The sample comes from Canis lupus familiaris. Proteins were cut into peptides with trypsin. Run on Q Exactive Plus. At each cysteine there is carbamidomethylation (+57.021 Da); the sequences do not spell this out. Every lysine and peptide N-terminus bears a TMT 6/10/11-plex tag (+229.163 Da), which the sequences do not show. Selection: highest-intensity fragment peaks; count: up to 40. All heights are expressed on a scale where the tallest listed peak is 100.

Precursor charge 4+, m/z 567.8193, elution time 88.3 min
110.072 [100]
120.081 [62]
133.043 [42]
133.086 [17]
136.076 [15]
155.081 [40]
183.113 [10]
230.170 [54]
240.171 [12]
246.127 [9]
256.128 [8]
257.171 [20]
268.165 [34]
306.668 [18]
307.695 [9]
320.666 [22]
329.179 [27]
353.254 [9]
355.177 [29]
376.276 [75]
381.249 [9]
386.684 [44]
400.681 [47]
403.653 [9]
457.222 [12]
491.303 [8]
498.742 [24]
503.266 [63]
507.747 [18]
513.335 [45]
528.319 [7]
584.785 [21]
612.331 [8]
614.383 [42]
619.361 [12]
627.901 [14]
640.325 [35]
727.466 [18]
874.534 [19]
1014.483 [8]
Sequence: TGDHCLTPGIIFLTHK
Reliability: 0.99
Modified residues: only the fixed ones
Chemical formula: C97[13C]8H168N24[15N]2O27S
Monoisotopic mass: 2267.2502 Da
Precursor mass error: -0.9 ppm
Matched intensity: 78%
Source protein: Uncharacterized protein (LOC480601, A0A8I3NA82)
Position in protein: 54-69
Species: Canis lupus
Precursor neutral mass: 2267.248 Da
What each peak is:
H immonium: 110.072
F immonium: 120.081
C(cam) immonium: 133.043
int PG: 155.081
intact tag: 230.170
int TPG: 256.128
y2++: 257.171
int PGI: 268.165
y3++: 307.695
b4++: 320.666
y1: 376.276
int PGII: 381.249
b5++: 400.681
b6++: 457.222
b7-H2O++: 498.742
b3: 503.266
b7++: 507.747
y2: 513.335
int PGIIF: 528.319
b9++: 584.785
a4: 612.331
y3: 614.383
b4: 640.325
y4: 727.466
y5: 874.534
b7: 1014.483